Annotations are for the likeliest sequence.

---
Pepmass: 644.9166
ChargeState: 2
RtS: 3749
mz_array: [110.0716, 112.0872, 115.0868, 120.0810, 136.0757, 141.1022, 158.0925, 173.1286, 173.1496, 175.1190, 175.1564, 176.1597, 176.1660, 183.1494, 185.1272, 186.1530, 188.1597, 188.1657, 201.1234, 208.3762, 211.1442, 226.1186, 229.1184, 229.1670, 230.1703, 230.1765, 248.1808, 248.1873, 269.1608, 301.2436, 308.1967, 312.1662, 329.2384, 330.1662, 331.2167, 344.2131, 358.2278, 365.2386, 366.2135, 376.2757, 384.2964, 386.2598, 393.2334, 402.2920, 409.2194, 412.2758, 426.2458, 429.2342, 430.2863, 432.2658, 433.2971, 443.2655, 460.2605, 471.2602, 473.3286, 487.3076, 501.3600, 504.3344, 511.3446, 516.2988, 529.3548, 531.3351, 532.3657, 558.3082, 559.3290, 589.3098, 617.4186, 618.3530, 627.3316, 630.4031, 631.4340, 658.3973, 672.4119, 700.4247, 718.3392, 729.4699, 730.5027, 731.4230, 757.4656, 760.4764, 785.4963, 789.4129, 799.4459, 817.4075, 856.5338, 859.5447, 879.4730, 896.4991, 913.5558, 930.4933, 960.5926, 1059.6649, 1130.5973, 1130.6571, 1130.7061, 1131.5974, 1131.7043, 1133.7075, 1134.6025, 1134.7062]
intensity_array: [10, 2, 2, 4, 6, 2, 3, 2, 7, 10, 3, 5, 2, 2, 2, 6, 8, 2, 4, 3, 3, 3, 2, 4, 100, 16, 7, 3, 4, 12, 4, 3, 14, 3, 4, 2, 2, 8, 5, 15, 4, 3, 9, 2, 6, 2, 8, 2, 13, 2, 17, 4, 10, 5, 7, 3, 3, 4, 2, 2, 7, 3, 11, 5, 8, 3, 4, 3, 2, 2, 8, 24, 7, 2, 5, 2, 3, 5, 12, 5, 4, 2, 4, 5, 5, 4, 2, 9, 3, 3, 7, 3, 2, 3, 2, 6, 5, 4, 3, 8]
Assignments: 376.2757 is y1 +K[TMT6plex], 433.2971 is y2 +G, 532.3657 is y3 +V, 631.4340 is y4 +V, 760.4764 is y5 +E, 859.5447 is y6 +V, 960.5926 is y7 +T, 329.2384 is b1 +[TMT6plex]-V, 430.2863 is b2 +T, 529.3548 is b3 +V, 658.3973 is b4 +E, 757.4656 is b5 +V, 856.5338 is b6 +V, 913.5558 is b7 +G, 412.2758 is b2-H2O, 511.3446 is b3-H2O, 301.2436 is a1, 402.2920 is a2, 501.3600 is a3, 630.4031 is a4, 729.4699 is a5, 330.1662 is internal-TVE, 429.2342 is internal-TVEV, 230.1703 is whole tag
Best hit: [TMT6plex]-VTVEVVGK[TMT6plex] [secure, 99%]
Formula: C53[13C]8H107N11[15N]2O16; Calculated mass: 1287.8168 Da; Error: +1.4 ppm; Explained intensity: 45%; Bonds covered: 7 of 7; Protein: Endoribonuclease Dicer (DICER1, Q9UPY3); Order not fixed by the main ion series: none

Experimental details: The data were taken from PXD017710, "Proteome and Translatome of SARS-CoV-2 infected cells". The origin of the sample is Homo sapiens. Sample conditions: run type: fraction series; material: cells; fraction: 5. Proteins were subjected to digestion with trypsin. The spectra come from Q Exactive HF, and fragmentation was by HCD.